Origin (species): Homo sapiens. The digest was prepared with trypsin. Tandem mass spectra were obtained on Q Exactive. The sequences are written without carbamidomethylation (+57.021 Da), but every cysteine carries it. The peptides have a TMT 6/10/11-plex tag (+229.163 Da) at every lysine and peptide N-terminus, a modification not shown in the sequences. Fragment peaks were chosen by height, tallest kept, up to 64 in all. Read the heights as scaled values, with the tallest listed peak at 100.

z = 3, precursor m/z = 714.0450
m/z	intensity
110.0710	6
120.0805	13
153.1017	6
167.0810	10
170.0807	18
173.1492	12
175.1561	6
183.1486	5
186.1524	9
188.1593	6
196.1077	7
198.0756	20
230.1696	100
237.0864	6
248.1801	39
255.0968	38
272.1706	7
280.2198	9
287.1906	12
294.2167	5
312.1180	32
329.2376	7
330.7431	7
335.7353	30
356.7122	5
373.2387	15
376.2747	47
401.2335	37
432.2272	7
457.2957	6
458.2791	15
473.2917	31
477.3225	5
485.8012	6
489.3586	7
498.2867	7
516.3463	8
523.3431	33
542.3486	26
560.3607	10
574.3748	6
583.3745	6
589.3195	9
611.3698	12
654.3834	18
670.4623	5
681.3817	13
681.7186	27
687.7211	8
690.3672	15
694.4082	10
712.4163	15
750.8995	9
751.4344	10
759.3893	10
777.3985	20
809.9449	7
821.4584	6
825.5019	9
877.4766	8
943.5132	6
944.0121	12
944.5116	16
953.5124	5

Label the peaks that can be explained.
mz,ion
376.27,y1+
287.19,b1+
401.23,b2+
498.29,b3+
611.37,b4+
712.42,b5+
825.50,b6+
750.90,b11++
542.35,y3-H3PO4+
821.46,y12-H3PO4++
694.41,b5-H2O+
373.24,a2+
583.37,a4+
681.38,precursor-H3PO4+++
120.08,F immonium
230.17,tag ion
681.72,precursor-H3PO4+++ M+1

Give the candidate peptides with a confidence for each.
GNPITIFQERDPS[Phospho]K (99%)